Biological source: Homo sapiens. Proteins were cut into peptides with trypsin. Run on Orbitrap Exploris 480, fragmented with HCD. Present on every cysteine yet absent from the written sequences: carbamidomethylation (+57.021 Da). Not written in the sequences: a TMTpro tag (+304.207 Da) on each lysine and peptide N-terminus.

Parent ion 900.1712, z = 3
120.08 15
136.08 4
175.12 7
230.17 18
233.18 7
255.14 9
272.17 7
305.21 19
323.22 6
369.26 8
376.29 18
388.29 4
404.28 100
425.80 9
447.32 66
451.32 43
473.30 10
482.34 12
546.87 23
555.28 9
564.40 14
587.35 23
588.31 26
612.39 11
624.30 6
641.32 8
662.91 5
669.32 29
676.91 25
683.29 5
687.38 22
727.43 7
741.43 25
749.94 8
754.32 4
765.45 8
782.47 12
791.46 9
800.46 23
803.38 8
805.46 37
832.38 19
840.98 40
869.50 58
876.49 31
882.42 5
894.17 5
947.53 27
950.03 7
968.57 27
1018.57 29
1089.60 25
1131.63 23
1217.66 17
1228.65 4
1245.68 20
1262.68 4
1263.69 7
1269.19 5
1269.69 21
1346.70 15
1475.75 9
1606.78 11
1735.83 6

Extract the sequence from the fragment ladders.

Given a precursor m/z of 900.1712 and a charge of 3+, the neutral mass equals 2697.492 Da.

y fragments, read from the C-terminus, starting with one water and one proton (19.018):
y1 175.12: +156.10 = R
y2 272.17: +97.05 = P
y ion 588.31: +316.14 = a mass that would fit C(+57.02) + R
y ion 687.38: +99.07 = V
y ion 800.46: +113.08 = L/I
y ion 947.53: +147.07 = F
y ion 1018.57: +71.04 = A
y ion 1089.60: +71.03 = A
y ion 1217.66: +128.06 = Q
y ion 1346.70: +129.04 = E
y ion 1475.75: +129.05 = E
y ion 1606.78: +131.03 = M
y ion 1735.83: +129.05 = E
Gap between the last y ion and the whole peptide (MH+): 962.67 = a gap, left open

That gives {962.67}EMEEQAAFLV{316.14}PR; these steps do not settle the rest. L = Leu or Ile.

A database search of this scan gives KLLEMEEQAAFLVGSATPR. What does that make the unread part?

962.67 = (tmtpro)-K(tmtpro)LL (calculated 962.677)
316.14 = GSAT (calculated 316.138)
Calculated mass 2697.502 Da; observed 2697.492 Da.

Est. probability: 99%
Peak identities: y1 at 175.12, y2 at 272.17, y6 at 588.31, y7 at 687.38, y8 at 800.46, y9 at 947.53, y10 at 1018.57, y11 at 1089.60, y12 at 1217.66, y13 at 1346.70, y14 at 1475.75, y15 at 1606.78, y16 at 1735.83, b1++ at 369.26, b2++ at 425.80, b3++ at 482.34, b4++ at 546.87, b5++ at 612.39, b6++ at 676.91, b7++ at 741.43, b8++ at 805.46, b9++ at 840.98, b10++ at 876.49, b11++ at 950.03, y2-NH3 at 255.14, precursor-H2O+++ at 894.17, immonium F at 120.08, whole tag at 305.21